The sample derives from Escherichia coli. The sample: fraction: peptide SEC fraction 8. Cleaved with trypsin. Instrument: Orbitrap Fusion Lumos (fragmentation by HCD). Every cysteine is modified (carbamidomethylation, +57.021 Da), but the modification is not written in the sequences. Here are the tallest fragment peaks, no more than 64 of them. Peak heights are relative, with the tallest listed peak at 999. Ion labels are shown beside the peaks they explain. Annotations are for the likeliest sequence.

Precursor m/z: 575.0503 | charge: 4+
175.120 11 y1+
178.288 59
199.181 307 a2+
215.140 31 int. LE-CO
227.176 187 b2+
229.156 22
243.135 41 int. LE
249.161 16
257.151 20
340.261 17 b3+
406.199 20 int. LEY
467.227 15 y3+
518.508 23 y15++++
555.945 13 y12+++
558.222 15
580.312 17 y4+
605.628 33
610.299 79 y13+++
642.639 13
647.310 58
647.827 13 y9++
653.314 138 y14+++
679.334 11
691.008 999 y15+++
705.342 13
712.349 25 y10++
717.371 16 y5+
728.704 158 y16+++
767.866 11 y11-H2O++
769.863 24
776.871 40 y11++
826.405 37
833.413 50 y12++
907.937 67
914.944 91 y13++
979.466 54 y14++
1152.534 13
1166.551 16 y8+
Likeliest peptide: LLLEYLEEKYE[Methyl]E[Methyl]HLYER, probability 55% or LLLEYLEEK[Methyl]YE[Methyl]EHLYER, probability 5% or LLLEYLEEK[Methyl]YEE[Methyl]HLYER, probability 5%
Measured neutral mass: 2296.172 Da